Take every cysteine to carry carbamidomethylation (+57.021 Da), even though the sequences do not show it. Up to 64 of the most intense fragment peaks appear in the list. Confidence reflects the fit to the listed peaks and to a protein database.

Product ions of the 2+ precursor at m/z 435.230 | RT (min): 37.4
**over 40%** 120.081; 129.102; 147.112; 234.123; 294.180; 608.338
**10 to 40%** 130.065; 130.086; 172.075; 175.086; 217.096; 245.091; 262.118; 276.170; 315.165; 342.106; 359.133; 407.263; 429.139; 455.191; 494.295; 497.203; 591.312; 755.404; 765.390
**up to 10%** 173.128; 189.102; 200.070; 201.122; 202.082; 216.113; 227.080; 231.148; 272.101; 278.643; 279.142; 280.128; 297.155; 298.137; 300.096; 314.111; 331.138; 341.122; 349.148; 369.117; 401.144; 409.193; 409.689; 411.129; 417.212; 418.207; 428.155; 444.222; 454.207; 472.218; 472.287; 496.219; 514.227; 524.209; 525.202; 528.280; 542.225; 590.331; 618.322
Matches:
- NFNSLFK: very likely
Chemical formula: C41H60N10O11 | Calculated monoisotopic mass: 868.4443 Da | Matched intensity: 65% | Source protein: 4-hydroxyphenylpyruvate dioxygenase (HPD, P32754) | Organism: Homo sapiens | Measured neutral mass: 868.445 Da
Labelled peaks:
ion	m/z
imm F	120.081
y1-H2O	129.102
y1-NH3	130.086
y1	147.112
internal SL-CO	173.128
internal SL	201.122
internal NS	202.082
a2	234.123
b2-NH3	245.091
b2	262.118
y2-H2O	276.170
y2	294.180
internal NSL-H2O	297.155
internal NSL	315.165
internal FNS-H2O	331.138
internal FNS	349.148
b3-NH3	359.133
y3	407.263
y4	494.295
y5-H2O	590.331
y5-NH3	591.312
y5	608.338
y6	755.404

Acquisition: Species of origin: Homo sapiens. The fragmentation method was HCD.